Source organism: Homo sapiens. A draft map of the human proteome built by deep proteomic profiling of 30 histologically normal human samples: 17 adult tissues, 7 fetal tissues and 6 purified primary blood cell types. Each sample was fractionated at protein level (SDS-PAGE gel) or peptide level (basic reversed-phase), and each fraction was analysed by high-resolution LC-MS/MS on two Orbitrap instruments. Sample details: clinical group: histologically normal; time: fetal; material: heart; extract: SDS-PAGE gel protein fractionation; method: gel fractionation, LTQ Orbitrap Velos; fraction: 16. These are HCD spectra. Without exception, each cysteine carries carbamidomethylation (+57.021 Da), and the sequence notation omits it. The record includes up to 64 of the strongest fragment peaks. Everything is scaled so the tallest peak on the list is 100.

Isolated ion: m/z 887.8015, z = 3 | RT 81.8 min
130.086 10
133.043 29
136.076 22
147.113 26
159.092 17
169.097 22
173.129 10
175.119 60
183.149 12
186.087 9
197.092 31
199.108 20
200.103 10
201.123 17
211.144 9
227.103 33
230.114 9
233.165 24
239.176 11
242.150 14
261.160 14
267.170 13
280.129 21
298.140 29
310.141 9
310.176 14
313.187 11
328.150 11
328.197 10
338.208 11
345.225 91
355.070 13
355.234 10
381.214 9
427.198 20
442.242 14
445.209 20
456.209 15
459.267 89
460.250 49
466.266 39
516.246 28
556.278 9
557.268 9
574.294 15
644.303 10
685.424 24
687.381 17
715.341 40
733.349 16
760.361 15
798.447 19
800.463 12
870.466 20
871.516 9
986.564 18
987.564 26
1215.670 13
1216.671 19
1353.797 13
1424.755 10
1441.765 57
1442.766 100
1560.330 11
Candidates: {"(+42.01)-TATFAQALQFVPETQVSLLDNGLR": "90%"}
PTMs: acetylation on the N-terminus; Precursor error: +0.6 ppm; Observed mass: 2660.383 Da; Stretches of unproven order: T1-A7, L8-V11, P12-E13, T14-Q15, V16-S17, G22-L23
Identified fragments: y1 (175.119) | y3 (345.225) | y4 (459.267) | y5 (574.294) | y6 (687.381) | y7 (800.463) | y9 (986.564) | y11 (1215.670) | y13 (1441.765) | b7 (733.349) | y3-NH3 (328.197) | y4-NH3 (442.242) | y5-H2O (556.278) | y5-NH3 (557.268) | y8-NH3 (870.466) | b2-H2O (197.092) | b3-H2O (298.140) | b4-H2O (445.209) | b5-H2O (516.246) | b6-H2O (644.303) | b7-H2O (715.341) | SL-CO internal (173.129) | PE-CO internal (199.108) | AQ internal (200.103) | SL internal (201.123) | PE internal (227.103) | TQ internal (230.114) | LQ internal (242.150) | PET-H2O internal (310.141) | QAL internal (313.187) | PET internal (328.150) | PETQ internal (456.209) | y11 iso1 (1216.671) | y13 iso1 (1442.766)